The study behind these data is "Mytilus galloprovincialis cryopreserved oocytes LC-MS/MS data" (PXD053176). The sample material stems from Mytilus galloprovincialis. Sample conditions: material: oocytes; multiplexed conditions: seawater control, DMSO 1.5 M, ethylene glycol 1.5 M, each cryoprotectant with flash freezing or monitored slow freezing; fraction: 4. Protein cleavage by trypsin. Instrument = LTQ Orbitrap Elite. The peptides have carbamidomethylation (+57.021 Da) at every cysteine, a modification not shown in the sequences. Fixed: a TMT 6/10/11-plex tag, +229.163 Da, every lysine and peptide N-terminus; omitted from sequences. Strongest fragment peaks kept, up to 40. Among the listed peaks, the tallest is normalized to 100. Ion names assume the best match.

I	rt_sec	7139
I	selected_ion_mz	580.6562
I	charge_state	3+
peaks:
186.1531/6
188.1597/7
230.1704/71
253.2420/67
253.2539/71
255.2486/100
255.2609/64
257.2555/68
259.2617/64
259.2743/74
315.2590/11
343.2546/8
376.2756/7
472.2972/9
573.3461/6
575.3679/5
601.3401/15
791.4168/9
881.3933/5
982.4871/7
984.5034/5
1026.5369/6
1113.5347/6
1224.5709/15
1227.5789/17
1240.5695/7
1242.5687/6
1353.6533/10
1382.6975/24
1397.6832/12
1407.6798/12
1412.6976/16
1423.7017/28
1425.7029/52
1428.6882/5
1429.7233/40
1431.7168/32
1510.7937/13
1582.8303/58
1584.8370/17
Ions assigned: 376.2756 = y1 +K, 575.3679 = y3 +AQ, 1026.5369 = y7, 343.2546 = b1 +L, 472.2972 = b2 +E, 601.3401 = b3 +E, 315.2590 = a1, 573.3461 = a3, 230.1704 = tag ion
Best hit: LEEISNEVAQK, carrying a sodium ion in place of a proton (+21.982 Da) at an undetermined site, probability 35%; else anything else, probability 65%